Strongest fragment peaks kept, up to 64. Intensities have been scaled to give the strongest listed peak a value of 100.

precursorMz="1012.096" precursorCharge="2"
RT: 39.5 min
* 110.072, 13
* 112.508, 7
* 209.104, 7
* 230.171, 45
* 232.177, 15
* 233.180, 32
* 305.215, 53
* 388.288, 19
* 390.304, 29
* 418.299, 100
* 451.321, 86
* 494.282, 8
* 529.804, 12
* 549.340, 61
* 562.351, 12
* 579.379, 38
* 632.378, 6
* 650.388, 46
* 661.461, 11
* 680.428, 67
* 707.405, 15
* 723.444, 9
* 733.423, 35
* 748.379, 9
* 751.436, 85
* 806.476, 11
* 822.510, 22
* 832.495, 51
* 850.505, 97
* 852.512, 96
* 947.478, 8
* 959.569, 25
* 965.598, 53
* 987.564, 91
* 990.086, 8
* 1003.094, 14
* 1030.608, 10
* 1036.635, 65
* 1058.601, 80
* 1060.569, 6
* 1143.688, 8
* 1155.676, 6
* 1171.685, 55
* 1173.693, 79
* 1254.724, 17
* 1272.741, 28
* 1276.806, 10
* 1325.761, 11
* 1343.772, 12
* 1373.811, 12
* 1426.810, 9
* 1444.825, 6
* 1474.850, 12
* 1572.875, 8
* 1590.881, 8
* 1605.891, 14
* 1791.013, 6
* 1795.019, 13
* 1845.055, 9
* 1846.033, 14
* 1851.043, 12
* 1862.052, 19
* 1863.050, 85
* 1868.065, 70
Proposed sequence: [+304.2071]-LMTTVHAITATQK[+304.2071]
Confidence in the match: near certain, 99%
Modified residues: a TMTpro tag on the N-terminus and a TMTpro tag on K13; Theoretical neutral mass: 2022.1793 Da; Share of listed intensity explained: 78%; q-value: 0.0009; Source protein: Glyceraldehyde-3-phosphate dehydrogenase (GAPDH, P04406); Protein's organism: Homo sapiens; Precursor neutral mass: 2022.177 Da
Peak annotations: y1 (451.32); y2 (579.38); y3 (680.43); y5 (852.51); y6 (965.60); y7 (1036.64); y8 (1173.69); y10 (1373.81); y11 (1474.85); y12 (1605.89); b1 (418.30); b2 (549.34); b3 (650.39); b4 (751.44); b5 (850.51); b6 (987.56); b6++ (494.28); b7 (1058.60); b7++ (529.80); b8 (1171.69); b9 (1272.74); b10 (1343.77); b11 (1444.83); b12 (1572.88); y2-NH3 (562.35); y8-H2O (1155.68); b3-H2O (632.38); b4-H2O (733.42); b5-H2O (832.50); b9-H2O (1254.72); b10-H2O (1325.76); b11-H2O (1426.81); a1 (390.30); a4 (723.44); a5 (822.51); a6 (959.57); a7 (1030.61); a8 (1143.69); prec-H2O++ (1003.09); int. HA (209.10); Imm-H (110.07); tag ion (305.22)

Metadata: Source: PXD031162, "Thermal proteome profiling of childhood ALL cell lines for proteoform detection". The sample is from Homo sapiens. Thermal proteome profiling of 20 childhood B cell precursor acute lymphoblastic leukemia cell lines was used to detect functional proteoform groups from peptide melting curves and to link proteoform thermal stability to drug sensitivity. Each TMTpro 16-plex set combines eight heating temperatures (41–63 °C) of two cell lines and was deeply fractionated by HiRIEF before LC-MS/MS. Sample conditions: material: cells; health: childhood B cell precursor acute lymphoblastic leukemia; extract: soluble protein after heat treatment; fraction: 56. Digested with trypsin. MS2 spectra: HCD, acquired on Q Exactive HF.